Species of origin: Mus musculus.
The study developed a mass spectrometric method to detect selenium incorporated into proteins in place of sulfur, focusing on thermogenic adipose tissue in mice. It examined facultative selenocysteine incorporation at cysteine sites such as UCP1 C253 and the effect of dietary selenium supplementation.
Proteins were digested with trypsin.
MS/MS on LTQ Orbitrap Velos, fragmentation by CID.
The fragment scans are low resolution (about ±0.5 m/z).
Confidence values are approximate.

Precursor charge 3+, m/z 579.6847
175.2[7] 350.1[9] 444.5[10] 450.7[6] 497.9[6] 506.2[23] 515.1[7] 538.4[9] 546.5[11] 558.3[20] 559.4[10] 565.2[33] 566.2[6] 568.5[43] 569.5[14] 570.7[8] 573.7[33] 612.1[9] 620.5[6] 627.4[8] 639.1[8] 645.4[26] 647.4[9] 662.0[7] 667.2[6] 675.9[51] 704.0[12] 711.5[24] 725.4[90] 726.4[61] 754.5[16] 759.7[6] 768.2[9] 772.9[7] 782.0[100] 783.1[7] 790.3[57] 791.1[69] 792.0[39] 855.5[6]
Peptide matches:
* (tmt)-TINSPLRPNQVIR 99%
Mods: a TMT 6/10/11-plex tag on the N-terminus
Precursor error: +3.6 ppm
Bonds covered: 10 of 12
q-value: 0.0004
Observed mass: 1736.032 Da
Fragment matches: y1 = 175.2; b2 = 444.5; b7++ = 506.2; b3 = 558.3; b3 M+1 = 559.4; parent-H2O+++ = 573.7; b9++ = 612.1; b4-H2O = 627.4; b4 = 645.4; y11++ = 647.4; b10++ = 675.9; y12++ = 704.0; b11++ = 725.4; b12-H2O++ = 772.9; b12++ = 782.0; b6 = 855.5